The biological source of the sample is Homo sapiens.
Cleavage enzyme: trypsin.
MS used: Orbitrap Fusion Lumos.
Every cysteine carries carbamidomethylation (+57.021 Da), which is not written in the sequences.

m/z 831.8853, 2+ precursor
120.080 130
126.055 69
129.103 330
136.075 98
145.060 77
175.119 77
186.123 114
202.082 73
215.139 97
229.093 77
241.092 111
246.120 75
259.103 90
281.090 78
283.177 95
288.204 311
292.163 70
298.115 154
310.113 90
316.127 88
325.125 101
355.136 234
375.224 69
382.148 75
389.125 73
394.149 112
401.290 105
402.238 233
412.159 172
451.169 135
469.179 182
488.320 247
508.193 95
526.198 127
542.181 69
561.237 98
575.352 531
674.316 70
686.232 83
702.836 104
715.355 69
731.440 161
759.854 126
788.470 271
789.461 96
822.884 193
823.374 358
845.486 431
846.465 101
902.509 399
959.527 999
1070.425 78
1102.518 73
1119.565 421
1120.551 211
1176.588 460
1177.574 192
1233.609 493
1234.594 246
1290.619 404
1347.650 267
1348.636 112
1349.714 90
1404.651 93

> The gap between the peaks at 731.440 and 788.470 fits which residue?
The residue matching the gap of 57.030 is glycine (G), residue mass 57.021.

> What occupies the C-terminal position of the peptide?
The residue is leucine or isoleucine (L/I).

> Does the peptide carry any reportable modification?
No modifications to list.

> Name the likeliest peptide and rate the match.
SGGGGGGGGCGGGGGVSSLRI (confidence 99%)

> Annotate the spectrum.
[(145.060, "b(2)"), (202.082, "b(3)"), (229.093, "internal GGGG"), (241.092, "b(4)-18"), (259.103, "b(4)"), (288.204, "y(2)"), (298.115, "b(5)-18"), (316.127, "b(5)"), (355.136, "b(6)-18"), (401.290, "y(3)"), (412.159, "b(7)-18"), (469.179, "b(8)-18"), (488.320, "y(4)"), (526.198, "b(9)-18"), (575.352, "y(5)"), (674.316, "y(16)^2"), (686.232, "b(10)-18"), (702.836, "y(17)^2"), (731.440, "y(7)"), (759.854, "y(19)^2"), (788.470, "y(8)"), (822.884, "parent-18^2"), (823.374, "parent-17^2"), (845.486, "y(9)"), (902.509, "y(10)"), (959.527, "y(11)"), (1070.425, "b(16)-18"), (1102.518, "y(12)-17"), (1119.565, "y(12)"), (1176.588, "y(13)"), (1233.609, "y(14)"), (1290.619, "y(15)"), (1347.650, "y(16)"), (1404.651, "y(17)")]

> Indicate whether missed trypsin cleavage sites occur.
After R20; 1 in total.

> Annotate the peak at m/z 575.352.
The peak at m/z 575.352 belongs to y(5), i.e. the last 5 residues (SSLRI), charge 1+.